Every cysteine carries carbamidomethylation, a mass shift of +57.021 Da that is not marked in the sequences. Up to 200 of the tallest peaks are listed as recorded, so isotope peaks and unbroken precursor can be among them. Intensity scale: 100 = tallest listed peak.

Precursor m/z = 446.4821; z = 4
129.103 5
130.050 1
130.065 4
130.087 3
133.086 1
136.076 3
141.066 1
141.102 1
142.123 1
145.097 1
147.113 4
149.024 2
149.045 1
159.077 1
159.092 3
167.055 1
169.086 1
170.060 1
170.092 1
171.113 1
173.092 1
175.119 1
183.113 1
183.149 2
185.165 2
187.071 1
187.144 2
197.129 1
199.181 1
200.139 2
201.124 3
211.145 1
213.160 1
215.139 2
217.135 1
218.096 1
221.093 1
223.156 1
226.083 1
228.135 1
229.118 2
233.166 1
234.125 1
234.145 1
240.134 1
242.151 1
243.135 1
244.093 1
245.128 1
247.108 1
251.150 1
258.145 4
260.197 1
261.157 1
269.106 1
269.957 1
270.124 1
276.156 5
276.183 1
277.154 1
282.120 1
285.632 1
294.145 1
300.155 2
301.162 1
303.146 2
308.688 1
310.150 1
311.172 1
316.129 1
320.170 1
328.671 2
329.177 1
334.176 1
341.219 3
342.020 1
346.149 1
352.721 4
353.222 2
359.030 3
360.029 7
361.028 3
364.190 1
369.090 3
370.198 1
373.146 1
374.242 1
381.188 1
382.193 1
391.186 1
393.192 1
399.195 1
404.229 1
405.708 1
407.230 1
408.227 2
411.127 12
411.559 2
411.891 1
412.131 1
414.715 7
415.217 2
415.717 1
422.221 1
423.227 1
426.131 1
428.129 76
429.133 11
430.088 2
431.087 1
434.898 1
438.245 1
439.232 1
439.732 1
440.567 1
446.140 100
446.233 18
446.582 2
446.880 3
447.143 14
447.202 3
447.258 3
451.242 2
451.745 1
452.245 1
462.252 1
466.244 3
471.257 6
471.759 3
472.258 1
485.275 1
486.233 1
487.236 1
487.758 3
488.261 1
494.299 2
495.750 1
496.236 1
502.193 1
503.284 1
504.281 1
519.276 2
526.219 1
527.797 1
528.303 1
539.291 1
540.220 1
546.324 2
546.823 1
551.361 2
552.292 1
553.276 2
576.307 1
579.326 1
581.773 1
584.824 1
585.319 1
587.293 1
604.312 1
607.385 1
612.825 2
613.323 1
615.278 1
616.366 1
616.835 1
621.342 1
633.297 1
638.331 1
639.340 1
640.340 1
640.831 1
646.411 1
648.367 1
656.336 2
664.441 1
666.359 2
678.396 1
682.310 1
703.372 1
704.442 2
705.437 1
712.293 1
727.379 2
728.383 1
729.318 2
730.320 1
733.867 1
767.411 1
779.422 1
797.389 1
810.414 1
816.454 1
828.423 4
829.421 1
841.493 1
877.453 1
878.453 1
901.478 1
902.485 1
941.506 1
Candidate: IGEWENIITAHKDEK
Estimated confidence: 0.99
PTMs: none
Precursor error: +2.5 ppm
Explained intensity: 18%
Cleavages seen: 13 of 14
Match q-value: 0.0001
Species: Saccharomyces cerevisiae
Observed mass: 1781.899 Da
Stretches of unproven order: I1-G2
Ion assignments: 129.103 [y1-H2O], 130.087 [y1-NH3], 147.113 [y1], 159.092 [W immonium], 171.113 [b2], 258.145 [y2-H2O], 276.156 [y2], 300.155 [b3], 310.150 [internal-TAH], 328.671 [y5^2], 341.219 [internal-NII], 364.190 [y6^2], 381.188 [internal-HKD], 391.186 [y3], 405.708 [y7-H2O^2], 414.715 [y7^2], 415.217 [y7^2 M+1], 415.717 [y7^2 M+2], 438.245 [internal-TAHK], 462.252 [y8-H2O^2], 471.257 [y8^2], 471.759 [y8^2 M+1], 472.258 [y8^2 M+2], 486.233 [b4], 487.236 [b4 M+1], 502.193 [internal-GEWE], 519.276 [y4], 527.797 [y9^2], 528.303 [y9^2 M+1], 576.307 [y10-NH3^2], 584.824 [y10^2], 615.278 [b5], 638.331 [y5-H2O], 640.340 [y11-H2O^2], 640.831 [y11-NH3^2], 656.336 [y5], 712.293 [b6-NH3], 727.379 [y6], 728.383 [y6 M+1], 729.318 [b6], 730.320 [b6 M+1], 733.867 [y12-NH3^2], 810.414 [y7-H2O], 828.423 [y7], 829.421 [y7 M+1], 941.506 [y8]

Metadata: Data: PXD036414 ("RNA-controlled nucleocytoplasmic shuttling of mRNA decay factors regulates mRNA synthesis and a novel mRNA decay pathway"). The sample analysed here came from Saccharomyces cerevisiae. Experimental condition: treatment: anti-FLAG pull-down (bait Xrn1-FLAG); extract: SDS-PAGE in-gel tryptic digest. Digestion was done with trypsin. Instrument: Q Exactive, HCD.